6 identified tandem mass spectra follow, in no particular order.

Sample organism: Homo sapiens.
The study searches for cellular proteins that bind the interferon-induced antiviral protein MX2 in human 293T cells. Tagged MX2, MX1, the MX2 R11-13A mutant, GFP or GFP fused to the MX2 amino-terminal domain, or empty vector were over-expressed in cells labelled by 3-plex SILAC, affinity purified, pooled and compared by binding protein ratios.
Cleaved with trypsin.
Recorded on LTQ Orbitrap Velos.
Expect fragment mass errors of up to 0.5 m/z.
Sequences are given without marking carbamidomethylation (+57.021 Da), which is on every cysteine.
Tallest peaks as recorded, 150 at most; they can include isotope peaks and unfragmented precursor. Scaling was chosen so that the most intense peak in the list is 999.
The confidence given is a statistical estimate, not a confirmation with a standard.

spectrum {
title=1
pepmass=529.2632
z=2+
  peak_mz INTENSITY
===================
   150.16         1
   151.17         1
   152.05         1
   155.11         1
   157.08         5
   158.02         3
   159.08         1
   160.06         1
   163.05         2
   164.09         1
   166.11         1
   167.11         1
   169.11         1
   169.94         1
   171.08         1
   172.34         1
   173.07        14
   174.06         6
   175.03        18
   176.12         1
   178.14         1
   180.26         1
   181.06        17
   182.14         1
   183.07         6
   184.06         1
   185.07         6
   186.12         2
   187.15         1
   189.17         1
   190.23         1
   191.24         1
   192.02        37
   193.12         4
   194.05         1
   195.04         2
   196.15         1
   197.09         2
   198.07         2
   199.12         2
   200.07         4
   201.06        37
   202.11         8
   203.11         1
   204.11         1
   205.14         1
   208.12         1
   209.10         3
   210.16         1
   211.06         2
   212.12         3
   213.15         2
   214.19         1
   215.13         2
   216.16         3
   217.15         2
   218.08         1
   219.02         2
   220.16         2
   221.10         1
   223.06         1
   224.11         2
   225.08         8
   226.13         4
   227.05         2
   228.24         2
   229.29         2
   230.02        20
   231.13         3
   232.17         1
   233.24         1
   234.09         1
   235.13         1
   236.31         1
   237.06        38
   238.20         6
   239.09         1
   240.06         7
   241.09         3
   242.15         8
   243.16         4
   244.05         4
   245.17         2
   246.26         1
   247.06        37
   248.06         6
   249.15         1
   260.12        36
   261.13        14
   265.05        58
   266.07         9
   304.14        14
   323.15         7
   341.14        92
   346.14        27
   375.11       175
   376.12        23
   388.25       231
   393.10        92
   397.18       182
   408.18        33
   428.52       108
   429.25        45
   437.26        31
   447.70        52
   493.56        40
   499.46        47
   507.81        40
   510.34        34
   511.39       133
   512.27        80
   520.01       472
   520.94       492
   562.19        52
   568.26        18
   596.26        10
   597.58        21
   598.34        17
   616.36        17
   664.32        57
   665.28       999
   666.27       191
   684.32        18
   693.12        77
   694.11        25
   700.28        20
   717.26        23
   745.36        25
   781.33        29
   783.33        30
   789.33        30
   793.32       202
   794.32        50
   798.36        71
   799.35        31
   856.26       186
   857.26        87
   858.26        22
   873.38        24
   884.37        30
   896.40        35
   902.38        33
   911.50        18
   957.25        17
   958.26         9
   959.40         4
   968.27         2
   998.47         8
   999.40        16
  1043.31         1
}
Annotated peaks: 341.14 y2+ +CR(+6.02), 665.28 y5+ +PNI, 793.32 y6+ +Q, 397.18 y6++, 447.70 y7++ +T, 265.05 b2+ +YT, 393.10 b3+ +Q, 717.26 b6+ +PNI, 437.26 y3-NH3+, 247.06 b2-H2O+, 375.11 b3-H2O+, 700.28 b6-NH3+, 237.06 a2+, 520.01 precursor-H2O++, 666.27 y5+ 13C, 794.32 y6+ 13C
Possible peptides:
- YTQPNICR(+6.02), firm, 99%
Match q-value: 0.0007
Source protein: DNA replication licensing factor MCM6 (MCM6, Q14566)

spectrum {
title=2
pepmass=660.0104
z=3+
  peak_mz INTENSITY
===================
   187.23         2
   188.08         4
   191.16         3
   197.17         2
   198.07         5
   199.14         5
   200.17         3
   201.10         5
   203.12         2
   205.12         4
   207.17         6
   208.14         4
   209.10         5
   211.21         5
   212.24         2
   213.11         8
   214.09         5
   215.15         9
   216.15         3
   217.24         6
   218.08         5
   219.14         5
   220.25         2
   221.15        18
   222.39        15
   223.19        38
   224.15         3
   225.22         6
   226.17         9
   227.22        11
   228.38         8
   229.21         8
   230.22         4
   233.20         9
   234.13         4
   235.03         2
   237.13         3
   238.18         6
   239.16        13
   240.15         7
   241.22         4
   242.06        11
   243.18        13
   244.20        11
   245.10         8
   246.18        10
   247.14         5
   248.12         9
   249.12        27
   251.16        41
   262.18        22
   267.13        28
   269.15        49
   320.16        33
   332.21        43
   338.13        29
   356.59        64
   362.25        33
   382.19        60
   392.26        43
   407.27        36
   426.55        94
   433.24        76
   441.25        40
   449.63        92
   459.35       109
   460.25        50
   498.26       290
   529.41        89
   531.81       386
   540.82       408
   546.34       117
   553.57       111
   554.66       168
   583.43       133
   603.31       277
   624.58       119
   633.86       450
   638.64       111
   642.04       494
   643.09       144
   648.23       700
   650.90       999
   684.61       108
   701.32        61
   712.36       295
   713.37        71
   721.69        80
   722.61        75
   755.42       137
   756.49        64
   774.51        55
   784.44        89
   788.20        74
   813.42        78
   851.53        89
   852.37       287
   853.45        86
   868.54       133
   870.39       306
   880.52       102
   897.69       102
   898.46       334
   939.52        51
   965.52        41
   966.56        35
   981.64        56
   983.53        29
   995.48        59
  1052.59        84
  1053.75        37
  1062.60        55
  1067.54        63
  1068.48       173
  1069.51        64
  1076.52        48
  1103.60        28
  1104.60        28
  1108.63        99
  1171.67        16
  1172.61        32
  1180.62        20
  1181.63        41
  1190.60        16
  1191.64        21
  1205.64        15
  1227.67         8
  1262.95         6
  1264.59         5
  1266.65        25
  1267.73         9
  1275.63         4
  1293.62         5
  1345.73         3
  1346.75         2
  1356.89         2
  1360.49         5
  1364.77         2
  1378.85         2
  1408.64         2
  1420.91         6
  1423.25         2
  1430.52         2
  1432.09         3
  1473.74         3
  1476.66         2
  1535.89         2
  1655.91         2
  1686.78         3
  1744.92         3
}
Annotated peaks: 712.36 y6+, 356.59 y6++, 813.42 y7+ +T, 407.27 y7++, 870.39 y8+ +G, 983.53 y9+ +L, 540.82 y10++ +P, 784.44 b6+, 898.46 b7+ +N, 449.63 b7++, 995.48 b8+ +P, 498.26 b8++, 1108.63 b9+ +L, 554.66 b9++, 583.43 b10++ +G, 1266.65 b11+ +T, 633.86 b11++, 269.15 y2-NH3+, 382.19 y3-H2O+, 852.37 y8-H2O+, 965.52 y9-H2O+, 1062.60 y10-H2O+, 531.81 y10-H2O++, 249.12 b2-NH3+, 880.52 b7-H2O+, 713.37 y6+ 13C, 853.45 y8-H2O+ 13C, 1267.73 b11+ 13C
Possible peptides:
- VR(+10.01)EEIFNPLGTPSQNMK(+8.01), firm, 99%
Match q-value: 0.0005
Source protein: Interferon-induced GTP-binding protein Mx2 (MX2, P20592)

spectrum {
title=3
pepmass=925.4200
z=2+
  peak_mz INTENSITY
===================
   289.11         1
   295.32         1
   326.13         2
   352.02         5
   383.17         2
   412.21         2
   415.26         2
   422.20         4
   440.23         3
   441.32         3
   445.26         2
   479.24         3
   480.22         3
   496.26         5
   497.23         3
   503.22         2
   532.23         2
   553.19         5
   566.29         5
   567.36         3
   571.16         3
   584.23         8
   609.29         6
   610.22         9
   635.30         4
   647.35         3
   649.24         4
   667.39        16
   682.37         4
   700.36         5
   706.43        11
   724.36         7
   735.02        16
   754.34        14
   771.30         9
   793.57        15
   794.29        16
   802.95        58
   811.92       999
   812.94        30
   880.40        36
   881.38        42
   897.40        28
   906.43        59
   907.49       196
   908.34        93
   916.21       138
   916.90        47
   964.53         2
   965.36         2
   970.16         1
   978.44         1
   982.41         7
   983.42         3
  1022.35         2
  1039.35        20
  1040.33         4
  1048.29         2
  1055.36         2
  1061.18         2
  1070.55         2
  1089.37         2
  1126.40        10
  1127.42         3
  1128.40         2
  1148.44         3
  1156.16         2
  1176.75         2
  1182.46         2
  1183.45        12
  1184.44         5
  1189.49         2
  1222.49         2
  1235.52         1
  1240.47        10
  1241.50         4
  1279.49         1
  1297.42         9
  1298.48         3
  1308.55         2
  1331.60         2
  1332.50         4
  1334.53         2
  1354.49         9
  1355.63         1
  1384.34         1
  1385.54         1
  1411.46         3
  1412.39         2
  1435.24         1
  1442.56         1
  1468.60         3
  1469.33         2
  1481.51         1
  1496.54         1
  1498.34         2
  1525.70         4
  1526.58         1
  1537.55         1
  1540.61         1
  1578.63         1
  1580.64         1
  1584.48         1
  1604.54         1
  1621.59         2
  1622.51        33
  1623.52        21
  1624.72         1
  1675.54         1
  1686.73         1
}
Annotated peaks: 1622.51 y24+, 811.92 y24++, 802.95 y24-H2O++, 897.40 a13+, 907.49 b13-H2O+ or y13-H2O+, 916.21 precursor-H2O++, 1623.52 y24+ 13C
Possible peptides:
- QVPGGGGGGGSGGGGGSGGGGSGGGR(+6.02), good, 90%
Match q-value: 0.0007
Source protein: Signal recognition particle subunit SRP68 (SRP68, Q9UHB9)

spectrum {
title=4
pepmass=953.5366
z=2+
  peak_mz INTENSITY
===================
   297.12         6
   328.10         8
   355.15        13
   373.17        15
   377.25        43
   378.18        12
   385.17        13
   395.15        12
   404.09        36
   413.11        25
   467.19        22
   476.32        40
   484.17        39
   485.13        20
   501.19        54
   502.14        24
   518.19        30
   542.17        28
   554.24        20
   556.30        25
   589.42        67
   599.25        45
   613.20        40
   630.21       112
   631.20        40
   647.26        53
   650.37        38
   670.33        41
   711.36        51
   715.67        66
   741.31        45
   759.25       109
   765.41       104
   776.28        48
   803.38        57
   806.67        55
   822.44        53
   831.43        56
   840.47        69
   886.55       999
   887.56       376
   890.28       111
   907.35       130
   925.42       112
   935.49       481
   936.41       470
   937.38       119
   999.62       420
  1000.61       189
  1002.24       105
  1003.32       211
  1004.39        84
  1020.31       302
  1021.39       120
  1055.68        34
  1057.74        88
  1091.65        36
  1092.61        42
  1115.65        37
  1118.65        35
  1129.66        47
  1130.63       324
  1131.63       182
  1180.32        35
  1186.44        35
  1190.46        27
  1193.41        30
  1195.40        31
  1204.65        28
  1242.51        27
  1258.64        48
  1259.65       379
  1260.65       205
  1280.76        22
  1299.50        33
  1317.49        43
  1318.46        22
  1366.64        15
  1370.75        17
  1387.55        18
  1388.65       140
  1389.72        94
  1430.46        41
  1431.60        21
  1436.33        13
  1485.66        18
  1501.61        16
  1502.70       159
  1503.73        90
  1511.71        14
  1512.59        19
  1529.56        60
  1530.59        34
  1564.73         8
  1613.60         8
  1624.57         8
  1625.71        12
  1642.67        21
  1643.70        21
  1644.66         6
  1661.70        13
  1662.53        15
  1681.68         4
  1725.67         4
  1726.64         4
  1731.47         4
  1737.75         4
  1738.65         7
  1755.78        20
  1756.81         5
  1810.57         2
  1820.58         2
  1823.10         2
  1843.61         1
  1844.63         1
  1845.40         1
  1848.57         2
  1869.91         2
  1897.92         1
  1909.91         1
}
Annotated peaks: 377.25 y3+ +LLK(+4.03), 476.32 y4+ +V, 589.42 y5+ +L, 886.55 y8+ +PSI, 999.62 y9+ +L, 1130.63 y10+ +M, 1259.65 y11+ +E, 1388.65 y12+ +E, 1502.70 y13+ +N, 404.09 b4+, 518.19 b5+ +N, 647.26 b6+ +E, 776.28 b7+ +E, 907.35 b8+ +M, 1020.31 b9+ +L, 1317.49 b12+ +PSI, 1430.46 b13+ +L, 1529.56 b14+ +V, 1642.67 b15+ +L, 1755.78 b16+ +L, 501.19 b5-NH3+, 759.25 b7-NH3+, 890.28 b8-NH3+, 1002.24 b9-H2O+, 1003.32 b9-NH3+, 1186.44 b11-H2O+, 1299.50 b12-H2O+, 630.21 b6-NH3+ or y11++, 378.18 y3+ 13C, 502.14 b5-NH3+ 13C, 887.56 y8+ 13C, 1000.61 y9+ 13C, 1004.39 b9-NH3+ 13C, 1021.39 b9+ 13C, 1131.63 y10+ 13C, 1260.65 y11+ 13C, 1318.46 b12+ 13C, 1389.72 y12+ 13C, 1431.60 b13+ 13C, 1503.73 y13+ 13C, 1530.59 b14+ 13C, 1643.70 b15+ 13C, 1756.81 b16+ 13C
Possible peptides:
- FGAQNEEMLPSILVLLK(+4.03), firm, 99%
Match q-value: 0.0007
Source protein: Coatomer subunit gamma-1 (COPG1, Q9Y678)

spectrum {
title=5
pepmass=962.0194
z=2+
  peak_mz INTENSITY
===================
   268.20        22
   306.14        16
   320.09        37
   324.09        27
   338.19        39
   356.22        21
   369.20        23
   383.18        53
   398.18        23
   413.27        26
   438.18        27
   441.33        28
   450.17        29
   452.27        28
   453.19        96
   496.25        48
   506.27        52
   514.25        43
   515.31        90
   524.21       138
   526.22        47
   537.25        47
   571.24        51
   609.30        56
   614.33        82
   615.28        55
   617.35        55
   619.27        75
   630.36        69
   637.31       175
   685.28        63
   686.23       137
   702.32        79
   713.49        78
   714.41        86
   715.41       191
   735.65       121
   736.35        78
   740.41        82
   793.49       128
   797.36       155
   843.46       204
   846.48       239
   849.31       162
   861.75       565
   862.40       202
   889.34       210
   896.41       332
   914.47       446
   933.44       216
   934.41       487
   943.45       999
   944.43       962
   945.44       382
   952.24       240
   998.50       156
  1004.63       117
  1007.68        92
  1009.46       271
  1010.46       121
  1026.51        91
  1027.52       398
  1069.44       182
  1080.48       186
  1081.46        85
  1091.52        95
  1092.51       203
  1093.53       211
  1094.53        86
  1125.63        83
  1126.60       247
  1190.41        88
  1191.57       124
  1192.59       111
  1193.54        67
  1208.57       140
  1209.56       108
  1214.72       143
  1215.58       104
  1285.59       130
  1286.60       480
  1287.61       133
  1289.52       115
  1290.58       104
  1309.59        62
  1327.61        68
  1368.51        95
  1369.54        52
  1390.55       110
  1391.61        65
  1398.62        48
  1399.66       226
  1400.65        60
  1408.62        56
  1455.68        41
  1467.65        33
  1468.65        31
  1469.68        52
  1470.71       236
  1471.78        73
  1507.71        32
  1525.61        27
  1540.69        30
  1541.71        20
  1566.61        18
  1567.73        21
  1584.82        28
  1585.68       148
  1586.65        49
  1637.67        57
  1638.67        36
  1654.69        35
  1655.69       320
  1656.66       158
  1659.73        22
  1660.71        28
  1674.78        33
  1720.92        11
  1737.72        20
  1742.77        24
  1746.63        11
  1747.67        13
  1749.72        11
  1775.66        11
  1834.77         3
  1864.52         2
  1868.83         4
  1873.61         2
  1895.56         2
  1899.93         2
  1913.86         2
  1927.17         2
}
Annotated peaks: 268.20 y2+ +SR(+6.02), 383.18 y3+ +D, 515.31 y4+ +K(+4.03), 614.33 y5+ +V, 715.41 y6+ +T, 843.46 y7+ +Q, 914.47 y8+ +A, 1027.52 y9+ +L, 514.25 y9++, 1126.60 y10+ +V, 1286.60 y11+ +C, 1399.66 y12+ +L, 1470.71 y13+ +A, 1585.68 y14+ +D, 793.49 y14++, 861.75 y15++ +H, 338.19 b3+ +SLH, 453.19 b4+ +D, 524.21 b5+ +A, 637.31 b6+ +L, 797.36 b7+ +C, 896.41 b8+ +V, 1009.46 b9+ +L, 1080.48 b10+ +A, 1208.57 b11+ +Q, 1309.59 b12+ +T, 1408.62 b13+ +V, 1540.69 b14+ +K(+4.03), 1655.69 b15+ +D, 1742.77 b16+ +S, 1567.73 y14-H2O+, 320.09 b3-H2O+, 506.27 b5-H2O+, 619.27 b6-H2O+, 1191.57 b11-NH3+, 1390.55 b13-H2O+, 496.25 a5+, 609.30 a6+, 1010.46 b9+ 13C, 1081.46 b10+ 13C, 1192.59 b11-NH3+ 13C, 1209.56 b11+ 13C, 1287.61 y11+ 13C, 1400.65 y12+ 13C, 1471.78 y13+ 13C, 1541.71 b14+ 13C, 1586.65 y14+ 13C, 1656.66 b15+ 13C
Possible peptides:
- SLHDALCVLAQTVK(+4.03)DSR(+6.02), firm, 99%
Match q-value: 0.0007
Source protein: T-complex protein 1 subunit beta (CCT2, P78371)

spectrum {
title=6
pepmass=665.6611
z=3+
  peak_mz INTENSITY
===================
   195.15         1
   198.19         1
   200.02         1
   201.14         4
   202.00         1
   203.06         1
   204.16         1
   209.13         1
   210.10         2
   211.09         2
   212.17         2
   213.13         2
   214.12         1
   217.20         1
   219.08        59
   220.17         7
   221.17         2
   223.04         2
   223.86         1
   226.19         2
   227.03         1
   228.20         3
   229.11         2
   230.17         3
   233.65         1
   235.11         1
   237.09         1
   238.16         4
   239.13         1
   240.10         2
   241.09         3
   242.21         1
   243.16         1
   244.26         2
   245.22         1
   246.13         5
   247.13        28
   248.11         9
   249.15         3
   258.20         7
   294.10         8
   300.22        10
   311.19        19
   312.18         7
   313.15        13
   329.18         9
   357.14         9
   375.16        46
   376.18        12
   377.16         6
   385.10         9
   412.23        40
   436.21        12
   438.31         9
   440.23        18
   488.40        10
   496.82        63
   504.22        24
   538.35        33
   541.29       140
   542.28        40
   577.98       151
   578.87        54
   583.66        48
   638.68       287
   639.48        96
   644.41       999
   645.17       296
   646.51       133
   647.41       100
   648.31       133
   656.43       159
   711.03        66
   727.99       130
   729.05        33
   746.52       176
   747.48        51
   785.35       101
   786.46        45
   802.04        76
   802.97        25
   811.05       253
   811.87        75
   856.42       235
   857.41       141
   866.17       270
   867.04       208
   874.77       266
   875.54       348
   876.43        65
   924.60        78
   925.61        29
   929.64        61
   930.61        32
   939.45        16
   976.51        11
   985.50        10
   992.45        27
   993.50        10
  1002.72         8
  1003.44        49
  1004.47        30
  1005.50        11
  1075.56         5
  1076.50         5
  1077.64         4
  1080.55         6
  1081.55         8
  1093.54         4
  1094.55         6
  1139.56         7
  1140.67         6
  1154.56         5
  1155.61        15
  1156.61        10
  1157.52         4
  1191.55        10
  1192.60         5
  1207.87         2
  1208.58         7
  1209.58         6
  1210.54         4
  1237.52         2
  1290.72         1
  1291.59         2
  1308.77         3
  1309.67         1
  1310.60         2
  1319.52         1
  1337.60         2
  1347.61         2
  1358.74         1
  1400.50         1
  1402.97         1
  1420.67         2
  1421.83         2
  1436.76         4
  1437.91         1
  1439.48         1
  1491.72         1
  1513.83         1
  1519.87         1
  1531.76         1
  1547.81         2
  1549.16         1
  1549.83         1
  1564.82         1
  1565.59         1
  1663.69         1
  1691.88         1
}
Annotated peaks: 412.23 y3+ +VQR(+10.01), 541.29 y4+ +E, 656.43 y5+ +D, 785.35 y6+ +E, 856.42 y7+ +A, 992.45 y8+ +K(+8.01), 496.82 y8++, 646.51 y10++ +K(+8.01)Y, 711.03 y11++ +E, 746.52 y12++ +A, 811.05 y13++ +E, 874.77 y14++ +Q, 583.66 y14+++, 924.60 y15++ +V, 247.13 b2+ +M(+15.99)V, 375.16 b3+ +Q, 504.22 b4+ +E, 1003.44 b8+, 727.99 b12++, 802.04 y13-H2O++, 866.17 y14-H2O++, 219.08 a2+, 376.18 b3+ 13C, 542.28 y4+ 13C, 786.46 y6+ 13C, 857.41 y7+ 13C, 993.50 y8+ 13C, 1004.47 b8+ 13C
Possible peptides:
- M(+15.99)VQEAEK(+8.01)YK(+8.01)AEDEVQR(+10.01), firm, 99%
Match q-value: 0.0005
Source protein: Heat shock 70 kDa protein 1A (HSPA1A, P0DMV8)